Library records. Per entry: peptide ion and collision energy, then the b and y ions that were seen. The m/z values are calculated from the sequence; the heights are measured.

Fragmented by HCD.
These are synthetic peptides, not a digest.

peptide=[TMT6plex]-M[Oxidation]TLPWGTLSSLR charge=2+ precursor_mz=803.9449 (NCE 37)
- 175.119 | 51 = y1
- 288.203 | 6 = y2
- 375.235 | 5 = y3
- 377.206 | 13 = b1
- 462.267 | 6 = y4
- 478.253 | 17 = b2
- 508.780 | 2 = y9++
- 575.351 | 7 = y5
- 591.337 | 23 = b3
- 676.399 | 4 = y6
- 733.420 | 14 = y7
- 874.469 | 4 = b5
- 919.500 | 9 = y8
- 931.491 | 3 = b6
- 1016.552 | 100 = y9
- 1032.539 | 4 = b7
- 1129.636 | 54 = y10
- 1230.684 | 29 = y11
- 1232.655 | 1 = b9
- 1432.771 | 4 = b11

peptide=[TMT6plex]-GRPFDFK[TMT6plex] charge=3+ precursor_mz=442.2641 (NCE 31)
- 222.150 | 17 = b2++
- 287.192 | 1 = b1
- 344.211 | 3 = b4++
- 376.276 | 32 = y1
- 401.724 | 100 = b5++
- 441.750 | 5 = y5++
- 443.293 | 4 = b2
- 475.258 | 3 = b6++
- 523.344 | 77 = y2
- 638.371 | 30 = y3
- 687.414 | 1 = b4
- 785.440 | 19 = y4
- 802.441 | 5 = b5
- 882.492 | 12 = y5

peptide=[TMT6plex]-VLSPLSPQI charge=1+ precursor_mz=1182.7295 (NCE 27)
- 329.239 | 10 = b1
- 357.213 | 20 = y3
- 442.323 | 17 = b2
- 444.245 | 5 = y4
- 529.355 | 45 = b3
- 654.382 | 23 = y6
- 739.492 | 32 = b5
- 741.414 | 9 = y7
- 826.524 | 100 = b6
- 854.498 | 4 = y8
- 1051.635 | 11 = b8

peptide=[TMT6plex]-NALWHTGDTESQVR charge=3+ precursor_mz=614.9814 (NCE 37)
- 175.119 | 37 = y1
- 274.187 | 3 = y2
- 344.213 | 8 = b1
- 402.246 | 3 = y3
- 415.250 | 45 = b2
- 426.240 | 13 = b5++
- 476.764 | 8 = b6++
- 489.278 | 17 = y4
- 528.334 | 100 = b3
- 562.788 | 6 = b8++
- 565.265 | 5 = y10++
- 613.312 | 3 = b9++
- 618.321 | 6 = y5
- 714.414 | 55 = b4
- 719.368 | 35 = y6
- 721.349 | 3 = b11++
- 834.395 | 14 = y7
- 851.473 | 2 = b5
- 891.417 | 52 = y8
- 992.464 | 56 = y9
- 1129.523 | 10 = y10